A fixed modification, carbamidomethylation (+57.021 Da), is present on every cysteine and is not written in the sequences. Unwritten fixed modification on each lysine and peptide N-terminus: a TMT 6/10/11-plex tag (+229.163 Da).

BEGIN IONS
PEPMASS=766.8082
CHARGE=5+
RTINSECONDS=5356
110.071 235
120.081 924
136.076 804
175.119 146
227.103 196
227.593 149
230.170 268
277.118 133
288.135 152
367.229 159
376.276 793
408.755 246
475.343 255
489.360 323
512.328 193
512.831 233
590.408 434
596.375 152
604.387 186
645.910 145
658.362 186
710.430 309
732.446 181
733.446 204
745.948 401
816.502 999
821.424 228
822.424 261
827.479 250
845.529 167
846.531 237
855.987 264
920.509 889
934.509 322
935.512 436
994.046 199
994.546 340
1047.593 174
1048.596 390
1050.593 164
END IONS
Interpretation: HLWKPAVEAYGEFLTMFEENYPETLK
Estimated probability: 99%
Close rivals: -
Mods: only the fixed ones; Chemical formula: C172[13C]12H272N35[15N]3O48S; Precursor error: +0.0 ppm; Intensity explained: 71%; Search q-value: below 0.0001; Order not fixed by the main ion series: L2-K4, P5-A6, T15-Y21, P22-E23
Peaks accounted for:
  376.276 y1
  489.360 y2
  590.408 y3
  816.502 y5
  408.755 y5(2+)
  367.229 b1
  512.328 b4(2+)
  596.375 b6(2+)
  645.910 b7(2+)
  710.430 b8(2+)
  745.948 b9(2+)
  827.479 b10(2+)
  855.987 b11(2+)
  920.509 b12(2+)
  994.046 b13(2+)
  1050.593 b14(2+)
  227.103 int PE
  277.118 int EF
  110.071 imm(H)
  120.081 imm(F)
  136.076 imm(Y)
  230.170 cleaved tag
  512.831 b4(2+) iso1
  994.546 b13(2+) iso1

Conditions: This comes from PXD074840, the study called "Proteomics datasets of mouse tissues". Biological source: Mus musculus. Tissue-resolved proteome and N-glycoproteome atlas of adult male and female C57BL/6N mice across many tissues. Each tissue was analysed as a TMT 11-plex set of five males and five females plus a pooled reference. The sample: strain: C57BL/6N; sex: male and female mixed in TMT set. The sample was digested using trypsin. Instrument = Orbitrap Exploris 240; fragmentation = HCD.